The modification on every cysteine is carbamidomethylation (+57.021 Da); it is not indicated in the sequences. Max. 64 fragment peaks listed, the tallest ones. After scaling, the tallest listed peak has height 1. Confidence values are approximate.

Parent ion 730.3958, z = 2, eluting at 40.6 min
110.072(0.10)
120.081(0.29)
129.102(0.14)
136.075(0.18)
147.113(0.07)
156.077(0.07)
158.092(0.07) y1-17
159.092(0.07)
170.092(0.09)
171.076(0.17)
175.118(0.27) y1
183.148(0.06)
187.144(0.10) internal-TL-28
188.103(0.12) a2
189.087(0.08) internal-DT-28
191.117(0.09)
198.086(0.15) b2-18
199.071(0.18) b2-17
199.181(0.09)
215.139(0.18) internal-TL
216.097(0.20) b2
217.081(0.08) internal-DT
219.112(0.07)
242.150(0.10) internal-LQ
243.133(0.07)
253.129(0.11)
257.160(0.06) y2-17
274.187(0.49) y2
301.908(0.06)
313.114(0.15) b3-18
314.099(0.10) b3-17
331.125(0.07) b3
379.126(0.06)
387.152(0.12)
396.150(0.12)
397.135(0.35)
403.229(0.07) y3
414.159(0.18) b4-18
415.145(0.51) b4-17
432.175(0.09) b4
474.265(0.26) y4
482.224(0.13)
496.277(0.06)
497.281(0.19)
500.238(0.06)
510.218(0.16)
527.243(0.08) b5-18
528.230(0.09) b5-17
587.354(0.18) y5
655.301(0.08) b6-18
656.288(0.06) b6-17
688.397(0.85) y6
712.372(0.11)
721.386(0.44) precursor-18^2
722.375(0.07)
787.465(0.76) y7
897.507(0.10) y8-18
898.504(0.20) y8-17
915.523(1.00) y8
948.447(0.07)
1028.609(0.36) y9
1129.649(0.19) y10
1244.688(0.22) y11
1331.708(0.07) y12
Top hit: QSDTLQVTIAEVR - 0.99
Modifications: none | Error: +6.3 ppm | Matched intensity: 72% | Backbone bonds with an ion: 12 of 12 | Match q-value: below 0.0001 | Observed mass: 1458.777 Da | Residues whose order the peaks leave open: none

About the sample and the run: Proteins were digested with trypsin. Instrument: Q Exactive (fragmentation by HCD).